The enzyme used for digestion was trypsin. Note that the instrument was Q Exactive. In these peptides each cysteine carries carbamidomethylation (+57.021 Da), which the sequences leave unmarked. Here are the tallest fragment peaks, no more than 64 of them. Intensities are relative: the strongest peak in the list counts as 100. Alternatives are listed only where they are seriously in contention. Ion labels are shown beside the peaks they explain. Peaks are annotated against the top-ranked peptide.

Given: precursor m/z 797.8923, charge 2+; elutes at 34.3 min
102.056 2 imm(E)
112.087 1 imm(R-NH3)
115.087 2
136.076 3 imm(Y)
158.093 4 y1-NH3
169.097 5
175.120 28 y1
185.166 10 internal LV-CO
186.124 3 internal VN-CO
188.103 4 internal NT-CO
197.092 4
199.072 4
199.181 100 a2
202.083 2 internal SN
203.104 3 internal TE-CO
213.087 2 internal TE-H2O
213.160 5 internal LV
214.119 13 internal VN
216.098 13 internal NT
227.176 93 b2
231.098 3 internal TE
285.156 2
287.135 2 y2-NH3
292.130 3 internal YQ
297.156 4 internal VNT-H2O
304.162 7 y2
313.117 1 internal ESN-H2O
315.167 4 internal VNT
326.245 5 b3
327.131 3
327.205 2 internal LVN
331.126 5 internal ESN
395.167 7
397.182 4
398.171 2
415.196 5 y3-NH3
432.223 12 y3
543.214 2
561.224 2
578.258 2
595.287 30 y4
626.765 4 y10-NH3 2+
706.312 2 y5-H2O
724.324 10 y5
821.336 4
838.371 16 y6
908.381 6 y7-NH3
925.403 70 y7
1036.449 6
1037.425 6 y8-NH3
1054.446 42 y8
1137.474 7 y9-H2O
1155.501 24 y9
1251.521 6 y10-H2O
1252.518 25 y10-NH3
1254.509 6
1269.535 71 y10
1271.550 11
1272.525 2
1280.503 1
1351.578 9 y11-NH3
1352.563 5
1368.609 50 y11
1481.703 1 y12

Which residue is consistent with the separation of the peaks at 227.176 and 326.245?
The peaks are 99.069 apart, matching valine (V) with residue mass 99.068.

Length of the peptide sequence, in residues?
The peptide has 13 residues.

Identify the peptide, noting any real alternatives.
#1 ILVNTESNEYQER: 99%